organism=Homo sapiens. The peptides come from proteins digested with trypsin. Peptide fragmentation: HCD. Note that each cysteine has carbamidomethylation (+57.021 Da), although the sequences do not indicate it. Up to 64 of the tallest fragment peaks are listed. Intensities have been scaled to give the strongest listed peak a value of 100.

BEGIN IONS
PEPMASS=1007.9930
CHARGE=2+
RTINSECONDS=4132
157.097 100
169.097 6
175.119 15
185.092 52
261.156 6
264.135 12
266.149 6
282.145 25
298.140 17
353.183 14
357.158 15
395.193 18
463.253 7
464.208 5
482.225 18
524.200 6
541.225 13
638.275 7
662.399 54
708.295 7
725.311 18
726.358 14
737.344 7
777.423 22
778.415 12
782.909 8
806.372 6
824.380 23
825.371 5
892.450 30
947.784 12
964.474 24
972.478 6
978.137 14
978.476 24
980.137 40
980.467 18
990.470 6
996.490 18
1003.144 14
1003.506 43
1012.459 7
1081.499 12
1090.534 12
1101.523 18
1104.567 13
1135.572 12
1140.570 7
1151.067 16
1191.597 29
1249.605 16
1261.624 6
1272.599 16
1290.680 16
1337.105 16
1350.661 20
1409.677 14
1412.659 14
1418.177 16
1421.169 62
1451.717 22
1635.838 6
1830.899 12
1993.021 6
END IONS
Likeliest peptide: SPPAENEVSTPMQALTTNK (very strong, 98%)
Modifications: none
Calculated mass: 2013.9677 Da
Error: +1.8 ppm
Source protein: Interleukin-6 receptor subunit alpha (IL6R, P08887)
Protein positions: 320-338
Species: Homo sapiens
Precursor neutral mass: 2013.971 Da
Residues the ladder does not order: N6-E7, P11-L15, N18-K19
Labelled peaks:
- y2 +NK, 261.156
- y4 +TT, 463.253
- y10, 1104.567
- y11 +S, 1191.597
- y12 +V, 1290.680
- y17, 1830.899
- y18(2+) +P, 964.474
- b2 +SP, 185.092
- b3 +P, 282.145
- b4 +A, 353.183
- b5 +E, 482.225
- b7 +NE, 725.311
- b8 +V, 824.380
- b10 +ST, 1012.459
- b3-H2O, 264.135
- b8-H2O, 806.372
- a2, 157.097
- internal-PPA, 266.149
- internal-PAE, 298.140
- internal-PMQ, 357.158
- internal-PPAE, 395.193
- internal-PAENE, 541.225
- internal-PPAENE, 638.275